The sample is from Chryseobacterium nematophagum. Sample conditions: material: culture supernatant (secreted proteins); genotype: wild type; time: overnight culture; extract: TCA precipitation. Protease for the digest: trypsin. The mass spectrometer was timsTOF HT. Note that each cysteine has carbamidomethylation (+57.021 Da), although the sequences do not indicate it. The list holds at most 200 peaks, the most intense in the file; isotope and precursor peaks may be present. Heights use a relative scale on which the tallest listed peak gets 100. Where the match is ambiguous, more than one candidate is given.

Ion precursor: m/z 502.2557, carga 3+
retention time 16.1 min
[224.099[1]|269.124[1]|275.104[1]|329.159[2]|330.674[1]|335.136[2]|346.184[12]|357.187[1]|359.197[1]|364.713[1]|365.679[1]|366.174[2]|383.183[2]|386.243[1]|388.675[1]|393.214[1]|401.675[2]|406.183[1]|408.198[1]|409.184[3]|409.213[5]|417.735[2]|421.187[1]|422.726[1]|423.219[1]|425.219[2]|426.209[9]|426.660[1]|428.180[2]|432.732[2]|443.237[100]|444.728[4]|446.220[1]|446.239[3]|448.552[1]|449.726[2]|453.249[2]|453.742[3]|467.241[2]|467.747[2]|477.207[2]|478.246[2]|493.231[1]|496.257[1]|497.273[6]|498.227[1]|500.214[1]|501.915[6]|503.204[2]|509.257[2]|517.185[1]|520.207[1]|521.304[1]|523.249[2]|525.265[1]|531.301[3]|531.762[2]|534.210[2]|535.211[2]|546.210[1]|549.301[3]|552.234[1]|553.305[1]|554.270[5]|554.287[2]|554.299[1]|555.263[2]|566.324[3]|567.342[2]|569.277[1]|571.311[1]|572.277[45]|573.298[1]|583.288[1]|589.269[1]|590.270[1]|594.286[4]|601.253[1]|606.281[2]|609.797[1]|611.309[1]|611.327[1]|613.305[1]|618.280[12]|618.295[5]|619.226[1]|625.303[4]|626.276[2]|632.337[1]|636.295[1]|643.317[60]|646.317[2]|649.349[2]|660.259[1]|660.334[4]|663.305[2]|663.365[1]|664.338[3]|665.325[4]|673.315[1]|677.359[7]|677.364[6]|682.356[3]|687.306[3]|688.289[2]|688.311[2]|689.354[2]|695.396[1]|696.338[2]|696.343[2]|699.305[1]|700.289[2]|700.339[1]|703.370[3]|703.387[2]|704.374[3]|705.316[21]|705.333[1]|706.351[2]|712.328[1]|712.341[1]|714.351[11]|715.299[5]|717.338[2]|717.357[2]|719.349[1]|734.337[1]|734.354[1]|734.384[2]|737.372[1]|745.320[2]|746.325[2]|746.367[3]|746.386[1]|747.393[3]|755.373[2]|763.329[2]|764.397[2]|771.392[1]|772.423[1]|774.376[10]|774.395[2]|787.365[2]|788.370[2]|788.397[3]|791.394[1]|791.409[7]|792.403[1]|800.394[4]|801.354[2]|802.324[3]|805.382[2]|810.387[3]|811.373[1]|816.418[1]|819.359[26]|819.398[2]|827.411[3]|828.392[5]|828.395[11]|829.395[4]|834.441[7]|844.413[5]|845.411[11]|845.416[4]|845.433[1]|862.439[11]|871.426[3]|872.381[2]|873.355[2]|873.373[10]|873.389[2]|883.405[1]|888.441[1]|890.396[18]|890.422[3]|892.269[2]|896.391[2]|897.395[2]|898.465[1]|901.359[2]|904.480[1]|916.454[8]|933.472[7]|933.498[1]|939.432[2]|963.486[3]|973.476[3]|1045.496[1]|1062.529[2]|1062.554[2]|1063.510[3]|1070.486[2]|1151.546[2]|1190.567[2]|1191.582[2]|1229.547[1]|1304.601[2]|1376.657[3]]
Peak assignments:
- 346.184: y3 +GNR
- 443.237: y4 +P
- 572.277: y5 +E
- 643.317: y6 +A
- 714.351: y7 +A
- 828.395: y8 +N
- 1376.657: y12
- 386.243: b3 +KKE
- 549.301: b4 +Y
- 677.364: b5 +Q
- 791.409: b6 +N
- 862.439: b7 +A
- 933.472: b8 +A
- 467.241: b8++
- 1062.529: b9 +E
- 531.762: b9++
- 329.159: y3-NH3
- 426.209: y4-NH3
- 554.270: y5-H2O
- 555.263: y5-NH3
- 625.303: y6-H2O
- 696.338: y7-H2O
- 810.387: y8-H2O
- 811.373: y8-NH3
- 406.183: y8-NH3++
- 939.432: y9-NH3
- 531.301: b4-H2O
- 660.334: b5-NH3
- 330.674: b5-NH3++
- 774.376: b6-NH3
- 845.411: b7-NH3
- 422.726: b7-H2O++
- 916.454: b8-NH3
- 1045.496: b9-NH3
- 523.249: b9-NH3++
- 834.441: a7
- 496.257: prec-H2O+++
- 269.124: internal-PGN
- 477.207: internal-YQNA
- 535.211: internal-EYQN
- 467.747: b8++ iso1
- 829.395: y8 iso1
Best candidate: KKEYQNAAEPGNR
Posterior probability: 99%
Molecular formula: C63H101N21O22
Monoisotopic mass: 1503.7430 Da
Error: +1.5 ppm
Intensity explained: 49%
Backbone bonds with an ion: 9 of 12
Neutral mass: 1503.745 Da
Another precursor seems to contribute: IANSDGSSPR (2+), giving y6 618.280, y7 705.316, y8 819.359, y9 890.396